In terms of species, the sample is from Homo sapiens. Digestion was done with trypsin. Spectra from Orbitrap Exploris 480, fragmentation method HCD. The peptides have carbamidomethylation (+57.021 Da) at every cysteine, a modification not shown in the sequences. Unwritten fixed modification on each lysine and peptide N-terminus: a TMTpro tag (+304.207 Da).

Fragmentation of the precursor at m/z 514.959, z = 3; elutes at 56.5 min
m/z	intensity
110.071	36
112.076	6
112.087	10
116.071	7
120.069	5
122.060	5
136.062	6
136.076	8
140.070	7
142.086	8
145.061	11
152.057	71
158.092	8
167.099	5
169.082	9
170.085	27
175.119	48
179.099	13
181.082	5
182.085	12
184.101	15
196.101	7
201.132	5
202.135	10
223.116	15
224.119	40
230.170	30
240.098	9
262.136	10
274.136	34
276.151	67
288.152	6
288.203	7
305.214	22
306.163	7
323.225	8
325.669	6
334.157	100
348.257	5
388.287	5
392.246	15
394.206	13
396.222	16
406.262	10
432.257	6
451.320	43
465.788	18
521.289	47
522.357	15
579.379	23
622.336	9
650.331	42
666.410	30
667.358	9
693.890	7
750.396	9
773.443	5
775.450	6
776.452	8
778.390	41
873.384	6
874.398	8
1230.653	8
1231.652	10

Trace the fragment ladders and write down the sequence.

The precursor m/z of 514.959 at charge 3+ translates to a neutral mass of 1541.855 Da.

Reading from the C-terminal end, the y series starts at water plus a proton (19.018):
y1 451.320: +432.302 = K(+304.21)
y2 522.357: +71.037 = A
y3 579.379: +57.022 = G
y4 666.410: +87.031 = S
Whole peptide (MH+) minus the last y ion: 876.45 = a gap that this step does not resolve

b ladder from the N-terminus, baseline proton = 1.007:
b1 392.246: +391.239 = S with the terminal +304.21
b2 521.289: +129.043 = E
b3 650.331: +129.042 = E
b4 778.390: +128.059 = Q

The complement of y 666.410 lies 99.07 from b 778.390: V

Answer: the peptide is SEEQVSGAK, with calculated mass 1541.855 Da.

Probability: 0.99
Fragment ions: whole tag (305.21), b1 (392.25), y1 (451.32), b2 (521.29), y2 (522.36), y3 (579.38), a3 (622.34), b3 (650.33), y4 (666.41), a4 (750.40), b4 (778.39)